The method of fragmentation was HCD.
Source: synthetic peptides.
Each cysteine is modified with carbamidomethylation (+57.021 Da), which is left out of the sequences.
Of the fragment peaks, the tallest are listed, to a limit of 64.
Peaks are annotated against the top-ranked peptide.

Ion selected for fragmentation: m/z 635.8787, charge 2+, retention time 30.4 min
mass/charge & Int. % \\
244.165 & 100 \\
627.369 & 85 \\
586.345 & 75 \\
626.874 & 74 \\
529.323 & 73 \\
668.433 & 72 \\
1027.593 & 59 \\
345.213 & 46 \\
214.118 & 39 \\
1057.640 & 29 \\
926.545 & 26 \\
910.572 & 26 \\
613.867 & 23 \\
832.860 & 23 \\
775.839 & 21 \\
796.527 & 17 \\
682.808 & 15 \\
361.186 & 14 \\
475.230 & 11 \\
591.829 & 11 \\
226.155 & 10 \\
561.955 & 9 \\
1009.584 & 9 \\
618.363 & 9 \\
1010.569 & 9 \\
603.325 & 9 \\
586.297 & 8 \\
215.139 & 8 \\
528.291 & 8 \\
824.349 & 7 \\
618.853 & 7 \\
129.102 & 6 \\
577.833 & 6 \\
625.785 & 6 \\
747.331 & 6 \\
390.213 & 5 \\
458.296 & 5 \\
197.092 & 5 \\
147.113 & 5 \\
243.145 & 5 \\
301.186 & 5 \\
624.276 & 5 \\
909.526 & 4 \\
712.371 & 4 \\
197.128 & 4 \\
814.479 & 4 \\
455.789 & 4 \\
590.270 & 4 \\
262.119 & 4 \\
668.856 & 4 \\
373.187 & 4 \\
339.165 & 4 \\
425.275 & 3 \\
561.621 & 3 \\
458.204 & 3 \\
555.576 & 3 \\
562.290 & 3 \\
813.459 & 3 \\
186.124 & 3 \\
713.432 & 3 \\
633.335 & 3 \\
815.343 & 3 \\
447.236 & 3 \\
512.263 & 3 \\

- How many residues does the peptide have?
  It has 11 residues.

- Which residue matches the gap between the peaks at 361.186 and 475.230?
  The two peaks differ by 114.044; this matches asparagine (N), residue mass 114.043.

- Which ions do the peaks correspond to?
  y1-H2O 129.102, y1 147.113, a2 186.124, b2-NH3 197.092, int. IT-H2O 197.128, b2 214.118, int. IT 215.139, y2-H2O 226.155, int. NK 243.145, y2 244.165, int. NF 262.119, y3 345.213, b3 361.186, int. FNK 390.213, int. PLIT 425.275, a4 447.236, y8²⁺ 455.789, b4-NH3 458.204, y4 458.296, b4 475.230, y9²⁺ 529.323, y10-NH3²⁺ 577.833, b5-NH3 586.297, y10²⁺ 586.345, b5 603.325, precursor-H2O²⁺ 626.874, precursor-NH3²⁺ 627.369, y6 668.433, y7 796.527, b7 813.459, b8-NH3 909.526, y8 910.572, b8 926.545, b9-H2O 1009.584, b9-NH3 1010.569, b9 1027.593, y9 1057.640

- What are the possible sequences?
  VNFNKPLITPK [confident]

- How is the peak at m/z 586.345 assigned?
  The peak at m/z 586.345 is assigned to y10²⁺, which represents the last 10 residues (NFNKPLITPK), charge 2+.

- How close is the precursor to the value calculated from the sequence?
  Against the calculated m/z of 635.8795, the error is -1.3 ppm.